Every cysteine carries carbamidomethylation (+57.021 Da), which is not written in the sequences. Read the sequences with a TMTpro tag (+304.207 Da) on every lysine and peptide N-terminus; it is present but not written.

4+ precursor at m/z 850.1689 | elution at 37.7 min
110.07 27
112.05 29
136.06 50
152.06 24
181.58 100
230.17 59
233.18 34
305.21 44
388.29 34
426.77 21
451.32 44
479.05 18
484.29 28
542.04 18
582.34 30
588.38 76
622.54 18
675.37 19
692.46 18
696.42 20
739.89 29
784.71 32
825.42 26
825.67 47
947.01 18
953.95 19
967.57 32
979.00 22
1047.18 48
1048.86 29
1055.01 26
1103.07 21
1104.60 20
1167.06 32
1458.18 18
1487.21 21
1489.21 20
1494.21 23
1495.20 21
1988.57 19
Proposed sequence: KDDSHSAEDS[+79.9663]EDEKEDHK - fairly high, 90%
Molecular formula: C114[13C]28H226N29[15N]8O55P | Mass error: +0.0 ppm | Explained intensity: 36% | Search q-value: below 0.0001 | From protein: Nuclear ubiquitous casein and cyclin-dependent kinase substrate 1 (NUCKS1, Q9H1E3) | Position in protein: 70-87 | Organism: Homo sapiens | Precursor neutral mass: 3396.646 Da | Residues the ladder does not order: K1-D2, S4-A7, D9-D16
Explained peaks: 451.32 = y1, 588.38 = y2, 426.77 = b2++, 967.57 = b3, 484.29 = b3++, 675.37 = b7++, 739.89 = b8++, 1055.01 = y13-H3PO4++, 1167.06 = y15-H3PO4++, 953.95 = b12-H3PO4++, 825.67 = precursor-H3PO4++++, 110.07 = immonium H, 305.21 = intact tag

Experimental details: Organism(s): Homo sapiens. Conditions of this sample: material: cortical organoids. Peptides were generated by digestion with trypsin. How were the spectra acquired? On Orbitrap Fusion Lumos, using HCD.